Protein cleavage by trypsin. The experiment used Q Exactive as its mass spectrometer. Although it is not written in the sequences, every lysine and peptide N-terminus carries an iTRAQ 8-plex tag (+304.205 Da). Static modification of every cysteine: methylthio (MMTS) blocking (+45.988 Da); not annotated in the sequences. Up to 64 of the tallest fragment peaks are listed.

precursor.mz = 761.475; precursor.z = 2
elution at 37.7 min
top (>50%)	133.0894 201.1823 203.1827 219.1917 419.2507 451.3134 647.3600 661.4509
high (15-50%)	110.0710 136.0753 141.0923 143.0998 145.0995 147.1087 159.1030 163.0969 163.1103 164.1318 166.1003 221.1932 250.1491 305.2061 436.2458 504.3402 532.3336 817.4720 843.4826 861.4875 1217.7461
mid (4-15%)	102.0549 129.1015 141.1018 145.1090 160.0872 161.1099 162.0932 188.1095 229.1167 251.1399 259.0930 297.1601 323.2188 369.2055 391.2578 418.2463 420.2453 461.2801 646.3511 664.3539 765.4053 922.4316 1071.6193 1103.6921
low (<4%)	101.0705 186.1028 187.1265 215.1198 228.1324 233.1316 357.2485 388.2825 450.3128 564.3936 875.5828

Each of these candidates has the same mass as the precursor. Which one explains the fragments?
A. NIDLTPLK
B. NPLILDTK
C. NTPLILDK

A
Count of matched b and y ions: 10 for A, 4 for B and 4 for C.

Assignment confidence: confident
Marked peaks: 391.2578 is a1+; 419.2507 is b1+; 451.3134 is y1+; 504.3402 is a2+; 532.3336 is b2+; 564.3936 is y2+; 647.3600 is b3+; 661.4509 is y3+; 843.4826 is b5-H2O+; 861.4875 is b5+; 875.5828 is y5+; 1071.6193 is b7+; 1103.6921 is y7+